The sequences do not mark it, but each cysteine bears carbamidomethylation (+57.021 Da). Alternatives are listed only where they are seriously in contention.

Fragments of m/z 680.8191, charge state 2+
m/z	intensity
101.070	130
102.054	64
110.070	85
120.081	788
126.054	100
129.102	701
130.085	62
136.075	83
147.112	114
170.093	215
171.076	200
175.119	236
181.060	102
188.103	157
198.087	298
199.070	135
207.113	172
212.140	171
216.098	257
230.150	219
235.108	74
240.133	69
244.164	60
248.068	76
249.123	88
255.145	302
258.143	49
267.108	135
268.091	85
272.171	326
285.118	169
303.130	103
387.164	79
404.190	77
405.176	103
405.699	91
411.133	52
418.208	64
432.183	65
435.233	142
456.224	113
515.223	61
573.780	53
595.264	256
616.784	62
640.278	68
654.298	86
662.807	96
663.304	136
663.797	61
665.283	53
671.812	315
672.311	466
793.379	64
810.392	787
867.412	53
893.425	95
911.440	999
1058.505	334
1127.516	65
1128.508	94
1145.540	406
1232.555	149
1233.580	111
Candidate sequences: {"QSSFTKSCYPR": "99%"}
Calculated mass: 1359.6241 Da
Precursor mass error: -0.4 ppm
Explained intensity: 71%
Backbone bonds with an ion: 9 of 10
Stretches of unproven order: K6-S7
Ions assigned:
m/z 101.070: a1
m/z 120.081: F immonium
m/z 136.075: Y immonium
m/z 175.119: y1
m/z 188.103: a2
m/z 198.087: b2-H2O
m/z 199.070: b2-NH3
m/z 207.113: internal SF-CO
m/z 212.140: internal TK-H2O
m/z 216.098: b2
m/z 230.150: internal TK
m/z 235.108: internal SF
m/z 248.068: internal SC
m/z 249.123: internal FT
m/z 255.145: y2-NH3
m/z 272.171: y2
m/z 285.118: b3-H2O
m/z 303.130: b3
m/z 405.699: y6++
m/z 411.133: internal SCY
m/z 418.208: y3-NH3
m/z 432.183: b4-H2O
m/z 435.233: y3
m/z 456.224: y7++
m/z 595.264: y4
m/z 616.784: y10++
m/z 671.812: prec-H2O++
m/z 672.311: prec-NH3++
m/z 810.392: y6
m/z 893.425: y7-H2O
m/z 911.440: y7
m/z 1058.505: y8
m/z 1128.508: y9-NH3
m/z 1145.540: y9

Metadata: Recorded for this sample: run type: standard. The fragmentation method was HCD. These are synthetic peptides, not a digest.